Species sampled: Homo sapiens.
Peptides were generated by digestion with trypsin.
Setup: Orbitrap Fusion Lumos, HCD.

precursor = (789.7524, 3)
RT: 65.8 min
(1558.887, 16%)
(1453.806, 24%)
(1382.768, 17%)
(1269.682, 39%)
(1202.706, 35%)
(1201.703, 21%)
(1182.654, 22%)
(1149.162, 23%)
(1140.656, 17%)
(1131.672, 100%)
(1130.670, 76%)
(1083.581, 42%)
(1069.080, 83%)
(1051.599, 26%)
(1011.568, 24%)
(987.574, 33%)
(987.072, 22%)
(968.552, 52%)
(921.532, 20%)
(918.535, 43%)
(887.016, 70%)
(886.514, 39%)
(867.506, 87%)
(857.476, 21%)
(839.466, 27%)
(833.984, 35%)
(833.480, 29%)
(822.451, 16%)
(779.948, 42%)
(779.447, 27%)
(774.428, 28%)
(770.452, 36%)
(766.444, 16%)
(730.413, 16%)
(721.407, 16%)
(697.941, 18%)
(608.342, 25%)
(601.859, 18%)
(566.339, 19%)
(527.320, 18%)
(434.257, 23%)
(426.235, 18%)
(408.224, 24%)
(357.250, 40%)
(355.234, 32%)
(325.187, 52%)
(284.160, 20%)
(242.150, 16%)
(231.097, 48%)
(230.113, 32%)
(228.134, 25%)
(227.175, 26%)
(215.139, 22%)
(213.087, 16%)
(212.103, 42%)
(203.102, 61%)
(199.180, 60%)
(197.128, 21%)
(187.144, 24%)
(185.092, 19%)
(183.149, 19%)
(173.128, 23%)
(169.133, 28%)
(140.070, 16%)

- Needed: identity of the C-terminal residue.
  Lysine, i.e. K.

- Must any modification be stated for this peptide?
  No, none.

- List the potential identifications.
  TEDGEGIVIALSVDTPPAAVREK (confidence 99%)

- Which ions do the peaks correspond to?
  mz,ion
867.506,y8
1069.080,y21 2+
203.102,a2
968.552,y9
231.097,b2
918.535,y18 2+
1083.581,y10
1269.682,y12
770.452,y7
833.984,y16 2+ 13C
833.480,y16 2+
1453.806,y14
1011.568,y20 2+
434.257,y8 2+
1182.654,y11
1382.768,y13
213.087,b2-H2O
242.150,int. AAV
Further peaks fit a co-eluting peptide: IIQTAQTTPVQTVTIVQQAPLGQHQLPIK (4+, m/z 788.70): b2 227.175, b3 355.234, y3 357.250, b5 527.320, b8 857.476, y10 1130.670, y11 1201.703